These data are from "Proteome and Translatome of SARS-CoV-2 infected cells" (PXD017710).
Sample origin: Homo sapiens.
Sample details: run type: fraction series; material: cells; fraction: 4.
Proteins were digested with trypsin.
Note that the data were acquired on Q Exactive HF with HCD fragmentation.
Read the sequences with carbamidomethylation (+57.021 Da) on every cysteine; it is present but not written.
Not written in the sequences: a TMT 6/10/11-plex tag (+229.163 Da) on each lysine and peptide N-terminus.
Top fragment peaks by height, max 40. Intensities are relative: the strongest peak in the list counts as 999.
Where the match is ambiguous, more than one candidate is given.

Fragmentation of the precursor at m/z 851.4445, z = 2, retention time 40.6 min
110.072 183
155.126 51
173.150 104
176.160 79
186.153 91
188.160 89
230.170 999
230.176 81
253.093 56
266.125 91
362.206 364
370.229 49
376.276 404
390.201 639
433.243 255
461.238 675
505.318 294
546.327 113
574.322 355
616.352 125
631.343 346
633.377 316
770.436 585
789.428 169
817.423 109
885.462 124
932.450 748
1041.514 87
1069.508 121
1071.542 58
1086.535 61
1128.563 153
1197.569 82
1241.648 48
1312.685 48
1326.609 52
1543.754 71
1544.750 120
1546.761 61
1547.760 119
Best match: CALGWDHQEK
Assignment confidence: 99%
Next best: none in contention
Mods: only the fixed ones
Theoretical neutral mass: 1700.8710 Da
Mass error: +2.0 ppm
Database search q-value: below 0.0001
Protein match: Src substrate cortactin (CTTN, Q14247)
Taxon: Homo sapiens
Fragment matches:
  110.07 H immonium
  230.17 whole tag
  253.09 int(DH)
  266.13 int(HQ)
  362.21 a1
  376.28 y1
  390.20 b1
  433.24 a2
  461.24 b2
  505.32 y2
  546.33 a3
  574.32 b3
  616.35 y3-NH3
  631.34 b4
  633.38 y3
  770.44 y4
  789.43 a5
  817.42 b5
  885.46 y5
  932.45 b6
  1041.51 a7
  1069.51 b7
  1071.54 y6
  1128.56 y7
  1197.57 b8
  1241.65 y8
  1312.69 y9
  1326.61 b9